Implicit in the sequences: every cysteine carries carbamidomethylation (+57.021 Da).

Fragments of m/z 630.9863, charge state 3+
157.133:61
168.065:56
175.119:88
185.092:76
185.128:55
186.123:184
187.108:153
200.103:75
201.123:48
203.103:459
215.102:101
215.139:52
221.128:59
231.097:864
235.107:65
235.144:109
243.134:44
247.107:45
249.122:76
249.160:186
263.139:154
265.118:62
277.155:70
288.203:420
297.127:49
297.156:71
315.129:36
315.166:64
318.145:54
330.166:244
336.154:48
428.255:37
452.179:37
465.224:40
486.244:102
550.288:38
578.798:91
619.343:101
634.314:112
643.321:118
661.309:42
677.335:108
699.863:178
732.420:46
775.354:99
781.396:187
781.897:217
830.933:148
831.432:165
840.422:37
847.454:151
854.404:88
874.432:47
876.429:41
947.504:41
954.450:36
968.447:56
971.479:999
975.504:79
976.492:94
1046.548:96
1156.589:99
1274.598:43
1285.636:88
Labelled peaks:
175.119,y1
186.123,GK internal
203.103,a2
215.139,IE-CO internal
231.097,b2
235.144,VY-CO internal
243.134,IE internal
249.160,YI-CO internal
263.139,VY internal
277.155,YI internal
288.203,y2
297.156,EGK-H2O internal
315.166,EGK internal
330.166,b3
486.244,y8++
550.288,y9++
578.798,y10++
634.314,y11-H2O++
643.321,y11++
661.309,y5
699.863,y12++
775.354,y6
781.396,y13++
781.897,y13++ iso1
830.933,y14++
831.432,y14++ iso1
874.432,y7
954.450,y8-NH3
971.479,y8
1156.589,y10
1285.636,y11
Peptide candidates: {"TEVYIEGKPVNEEDLR": "99%"}
Mods: none
Chemical formula: C82H131N21O30
Precursor error: -0.0 ppm
Cleavages seen: 12 of 15
Species: Aquifex aeolicus
Order not fixed by the main ion series: T1-E2, E12-D14

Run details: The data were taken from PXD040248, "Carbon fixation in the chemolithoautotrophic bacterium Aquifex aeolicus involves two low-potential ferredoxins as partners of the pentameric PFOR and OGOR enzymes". The sample was obtained from Aquifex aeolicus. Sample details: strain: VF5; material: cells; medium: SME mineral medium with thiosulfate under H2/CO2; time: late exponential phase; extract: total protein extract (5% SDS), S-Trap digestion. The peptides come from proteins digested with trypsin. Data were collected with HCD fragmentation on Q Exactive.